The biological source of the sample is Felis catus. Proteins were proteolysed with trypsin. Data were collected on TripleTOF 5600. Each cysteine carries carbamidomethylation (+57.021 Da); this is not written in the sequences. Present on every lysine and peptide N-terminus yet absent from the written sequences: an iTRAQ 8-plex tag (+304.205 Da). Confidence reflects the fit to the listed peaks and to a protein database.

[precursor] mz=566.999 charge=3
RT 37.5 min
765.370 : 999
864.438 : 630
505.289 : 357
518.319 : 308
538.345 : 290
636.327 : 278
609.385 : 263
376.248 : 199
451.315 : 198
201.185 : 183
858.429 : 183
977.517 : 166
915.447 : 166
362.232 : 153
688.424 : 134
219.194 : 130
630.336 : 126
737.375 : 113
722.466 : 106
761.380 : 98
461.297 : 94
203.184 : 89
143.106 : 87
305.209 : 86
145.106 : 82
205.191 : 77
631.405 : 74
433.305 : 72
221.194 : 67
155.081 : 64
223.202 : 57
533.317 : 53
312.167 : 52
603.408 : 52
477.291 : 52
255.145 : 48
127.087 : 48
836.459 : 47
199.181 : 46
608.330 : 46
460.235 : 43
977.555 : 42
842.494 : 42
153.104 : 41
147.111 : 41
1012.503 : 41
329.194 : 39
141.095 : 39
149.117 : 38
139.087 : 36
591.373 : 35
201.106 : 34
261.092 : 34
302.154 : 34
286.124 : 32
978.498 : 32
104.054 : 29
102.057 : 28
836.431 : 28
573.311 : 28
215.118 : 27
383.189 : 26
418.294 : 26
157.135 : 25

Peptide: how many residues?
Residue count: 10.

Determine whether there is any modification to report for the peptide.
No, there is none to report.

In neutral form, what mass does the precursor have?
1697.975 Da, i.e. (m/z − 1.00728) × 3.

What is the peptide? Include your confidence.
AEMEVLLASK
Probability correct: 99%
Also possible: nothing close

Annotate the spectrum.
b4 765.370
b5 864.438
b2 505.289
y2 538.345
b3 636.327
y3 609.385
b1 376.248
y1 451.315
b6 977.517
a4 737.375
y4 722.466
intact tag 305.209
y1-H2O 433.305
a2 477.291
a3 608.330
y3-H2O 591.373
imm(M) 104.054

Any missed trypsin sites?
No missed sites.

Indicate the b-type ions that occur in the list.
b1, b2, b3, b4, b5 and b6.